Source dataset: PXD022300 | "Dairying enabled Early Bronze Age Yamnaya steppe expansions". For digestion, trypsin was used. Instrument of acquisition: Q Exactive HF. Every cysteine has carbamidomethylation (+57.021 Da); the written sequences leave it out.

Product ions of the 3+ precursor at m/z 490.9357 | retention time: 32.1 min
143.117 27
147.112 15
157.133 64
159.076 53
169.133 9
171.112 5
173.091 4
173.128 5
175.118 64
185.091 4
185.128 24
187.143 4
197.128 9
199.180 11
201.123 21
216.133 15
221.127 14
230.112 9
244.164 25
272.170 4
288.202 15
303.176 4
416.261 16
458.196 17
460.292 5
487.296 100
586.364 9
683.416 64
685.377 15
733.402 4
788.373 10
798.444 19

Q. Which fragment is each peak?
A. internal VA-CO = 143.117; internal AL-CO = 157.133; b2 = 159.076; internal PV-CO = 169.133; internal VA = 171.112; internal LS-CO = 173.128; y1 = 175.118; internal AL = 185.128; internal PV = 197.128; internal LS = 201.123; internal SK = 216.133; b3 = 230.112; y2 = 303.176; y3 = 416.261; y4 = 487.296; y5 = 586.364; y6 = 683.416; y13++ = 685.377; b8 = 788.373; y7 = 798.444

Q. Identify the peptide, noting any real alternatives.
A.
* TGADLSKDPVALQR | 99%